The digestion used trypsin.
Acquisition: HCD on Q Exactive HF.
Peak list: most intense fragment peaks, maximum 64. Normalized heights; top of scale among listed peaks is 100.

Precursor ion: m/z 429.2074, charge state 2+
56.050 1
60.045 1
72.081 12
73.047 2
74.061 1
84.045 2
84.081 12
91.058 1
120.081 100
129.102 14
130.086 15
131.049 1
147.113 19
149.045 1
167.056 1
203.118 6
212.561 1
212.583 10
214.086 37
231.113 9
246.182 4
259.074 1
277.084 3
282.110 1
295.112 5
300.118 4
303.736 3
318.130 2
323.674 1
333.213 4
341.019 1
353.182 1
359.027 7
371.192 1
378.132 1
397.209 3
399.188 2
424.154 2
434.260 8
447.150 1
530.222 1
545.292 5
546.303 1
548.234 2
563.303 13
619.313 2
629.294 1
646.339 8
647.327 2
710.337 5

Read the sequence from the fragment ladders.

The precursor m/z of 429.2074 at charge 2+ translates to a neutral mass of 856.400 Da.

For the y series, read from the C-terminus and start from water plus a proton (19.018):
y1 147.113: +128.095 = K
y2 246.182: +99.069 = V
y3 333.213: +87.031 = S
y4 434.260: +101.047 = T
y5 563.303: +129.043 = E
y6 710.337: +147.034 = M(+15.99)
What remains between the final y ion and the whole peptide (MH+)? 147.07 = F

b series, reading in from the N-terminus, initial value a proton (1.007):
b2 295.112: +294.105 = possibly F + M(+15.99), or M + Y (order not shown)
b3 424.154: +129.042 = E

This spectrum was matched to FM[Oxidation]ETSVK, which has a computed mass of 856.400 Da.

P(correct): 0.99
Annotated peaks:
y1: 147.113
y2: 246.182
y3: 333.213
y4: 434.260
y5: 563.303
y6: 710.337
b2: 295.112
b3: 424.154
y1-H2O: 129.102
y1-NH3: 130.086
y5-H2O: 545.292
y6-CH4SO: 646.339
b2-CH4SO: 231.113
b5-CH4SO: 548.234
prec-CH4SO++: 397.209
internal M[Oxidation]E-H2O: 259.074
internal M[Oxidation]E: 277.084
internal ETS-H2O: 300.118
internal ETS: 318.130
internal M[Oxidation]ET: 378.132
immonium S: 60.045
immonium V: 72.081
immonium T: 74.061
immonium E-H2O: 84.045
immonium K-NH3: 84.081
immonium F: 120.081